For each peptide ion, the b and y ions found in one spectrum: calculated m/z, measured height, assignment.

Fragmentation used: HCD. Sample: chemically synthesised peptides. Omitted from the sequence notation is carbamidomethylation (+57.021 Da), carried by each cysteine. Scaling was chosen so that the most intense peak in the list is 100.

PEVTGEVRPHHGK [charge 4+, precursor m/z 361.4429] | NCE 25
830.474 ... 1 <y7>;
613.283 ... 4 <b6>;
608.831 ... 5 <y11++>;
575.305 ... 5 <y5>;
559.297 ... 100 <y10++>;
551.786 ... 13 <b10++>;
508.773 ... 71 <y9++>;
484.240 ... 4 <b5>;
483.256 ... 4 <b9++>;
480.262 ... 28 <y8++>;
478.252 ... 1 <y4>;
434.730 ... 2 <b8++>;
432.886 ... 2 <b12+++>;
427.219 ... 4 <b4>;
415.741 ... 27 <y7++>;
406.223 ... 6 <y11+++>;
373.200 ... 11 <y10+++>;
368.193 ... 4 <b10+++>;
366.207 ... 5 <y6++>;
341.193 ... 18 <y3>;
339.518 ... 4 <y9+++>;
326.171 ... 17 <b3>;
320.510 ... 1 <y8+++>;
288.156 ... 3 <y5++>;
277.496 ... 37 <y7+++>;
227.103 ... 34 <b2>;
204.134 ... 13 <y2>;
171.100 ... 30 <y3++>;
147.113 ... 2 <y1>

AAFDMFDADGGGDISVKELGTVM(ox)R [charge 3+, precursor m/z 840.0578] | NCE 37
1534.789 ... 8 <y15>;
1248.698 ... 8 <y11>;
1135.614 ... 38 <y10>;
1048.582 ... 16 <y9>;
991.978 ... 10 <y19++>;
949.514 ... 55 <y8>;
918.444 ... 19 <y18++>;
860.930 ... 17 <y17++>;
825.412 ... 22 <y16++>;
821.419 ... 50 <y7>;
767.898 ... 32 <y15++>;
739.388 ... 13 <y14++>;
692.376 ... 41 <y6>;
624.853 ... 16 <y11++>;
579.292 ... 53 <y5>;
568.311 ... 5 <y10++>;
536.217 ... 14 <b5>;
522.270 ... 11 <y4>;
475.260 ... 7 <y8++>;
421.223 ... 5 <y3>;
405.177 ... 85 <b4>;
322.154 ... 13 <y2>;
290.150 ... 36 <b3>;
290.150 ... 36 <y5++>;
175.119 ... 65 <y1>;
143.081 ... 100 <b2>

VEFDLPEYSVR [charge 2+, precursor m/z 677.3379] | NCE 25
1254.600 ... 2 <y10>;
1125.557 ... 34 <y9>;
993.456 ... 1 <b8>;
978.489 ... 17 <y8>;
863.462 ... 14 <y7>;
830.393 ... 1 <b7>;
750.378 ... 100 <y6>;
701.350 ... 1 <b6>;
653.325 ... 3 <y5>;
627.804 ... 1 <y10++>;
604.298 ... 9 <b5>;
563.282 ... 5 <y9++>;
524.283 ... 4 <y4>;
491.214 ... 14 <b4>;
432.235 ... 4 <y7++>;
376.187 ... 11 <b3>;
375.693 ... 5 <y6++>;
361.219 ... 3 <y3>;
274.187 ... 1 <y2>;
229.118 ... 47 <b2>;
175.119 ... 2 <y1>